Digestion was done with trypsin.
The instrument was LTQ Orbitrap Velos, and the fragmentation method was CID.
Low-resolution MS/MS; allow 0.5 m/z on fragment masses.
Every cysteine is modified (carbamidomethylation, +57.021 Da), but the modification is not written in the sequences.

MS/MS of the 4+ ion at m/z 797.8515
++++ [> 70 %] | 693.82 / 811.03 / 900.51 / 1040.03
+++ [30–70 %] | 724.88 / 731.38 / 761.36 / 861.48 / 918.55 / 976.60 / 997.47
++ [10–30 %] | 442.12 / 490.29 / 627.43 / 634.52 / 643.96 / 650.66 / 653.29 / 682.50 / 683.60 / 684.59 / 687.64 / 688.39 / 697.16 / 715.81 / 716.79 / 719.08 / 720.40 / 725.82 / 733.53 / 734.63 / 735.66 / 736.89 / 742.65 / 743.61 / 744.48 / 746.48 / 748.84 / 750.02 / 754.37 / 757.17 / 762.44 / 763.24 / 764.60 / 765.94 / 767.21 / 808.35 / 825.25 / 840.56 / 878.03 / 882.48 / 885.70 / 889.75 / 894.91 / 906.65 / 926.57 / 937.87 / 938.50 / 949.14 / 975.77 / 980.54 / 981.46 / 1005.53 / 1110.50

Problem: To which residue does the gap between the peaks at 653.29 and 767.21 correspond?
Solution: The spacing comes out at 113.92. That corresponds to asparagine (N), residue mass 114.04.

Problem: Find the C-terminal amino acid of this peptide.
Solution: Arginine (R)

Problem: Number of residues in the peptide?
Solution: Residues: 27.

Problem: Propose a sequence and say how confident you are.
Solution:
- KGPESFEM[Oxidation]NHYNAVTNNELDDNYLDSR	98%

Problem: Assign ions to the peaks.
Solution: 490.29 y4+, 653.29 y5+, 693.82 b18+++, 731.38 b19+++, 761.36 b13++, 767.21 y6+, 811.03 b14++, 861.48 b15++, 882.48 y7+, 900.51 b23+++, 918.55 b16++, 975.77 b17++, 976.60 b25+++, 997.47 y8+, 1040.03 b18++, 1110.50 y9+